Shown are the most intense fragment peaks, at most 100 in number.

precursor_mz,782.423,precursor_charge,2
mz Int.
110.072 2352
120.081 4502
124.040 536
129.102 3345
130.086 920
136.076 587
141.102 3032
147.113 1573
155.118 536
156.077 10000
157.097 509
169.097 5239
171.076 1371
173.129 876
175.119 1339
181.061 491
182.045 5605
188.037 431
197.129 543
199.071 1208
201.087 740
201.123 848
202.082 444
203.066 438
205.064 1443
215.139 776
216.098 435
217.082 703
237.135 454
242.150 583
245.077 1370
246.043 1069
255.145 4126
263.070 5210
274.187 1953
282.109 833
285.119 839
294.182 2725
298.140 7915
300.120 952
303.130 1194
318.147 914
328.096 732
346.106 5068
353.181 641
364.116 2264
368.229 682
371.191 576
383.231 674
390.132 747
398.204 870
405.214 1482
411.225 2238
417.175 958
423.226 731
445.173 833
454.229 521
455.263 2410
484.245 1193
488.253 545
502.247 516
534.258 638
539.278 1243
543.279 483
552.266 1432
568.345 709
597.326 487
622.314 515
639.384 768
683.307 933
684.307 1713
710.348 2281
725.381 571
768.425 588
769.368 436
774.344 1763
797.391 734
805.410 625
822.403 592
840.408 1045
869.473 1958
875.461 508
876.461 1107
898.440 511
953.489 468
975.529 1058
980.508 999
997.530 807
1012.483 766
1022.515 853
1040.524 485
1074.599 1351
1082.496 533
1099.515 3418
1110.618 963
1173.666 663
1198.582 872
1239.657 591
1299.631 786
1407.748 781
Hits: {"GVPAELQTEAISIVH": "confident, 99%"}
Formula: C69H114N18O23; Theoretical neutral mass: 1562.8304 Da; Backbone bonds with an ion: 12 of 14; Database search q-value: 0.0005; Precursor neutral mass: 1562.831 Da; Termini: one end was not made by the enzyme
Explained peaks:
110.07,immonium H
129.10,a2
156.08,y1
157.10,b2
237.14,y2-H2O
255.15,y2
298.14,PAE internal
353.18,ELQ-H2O internal
368.23,y3
371.19,ELQ internal
411.23,PAEL internal
454.23,b5
455.26,y4
568.35,y5
639.38,y6
768.43,y7
869.47,y8
980.51,y9-NH3
997.53,y9
1110.62,y10
1239.66,y11
1407.75,y13

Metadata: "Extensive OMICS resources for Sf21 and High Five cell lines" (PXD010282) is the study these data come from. Species in the dataset: Spodoptera frugiperda and Trichoplusia ni. Digestion enzyme: trypsin. The software merged each recognised isotope cluster into one peak at charge 1.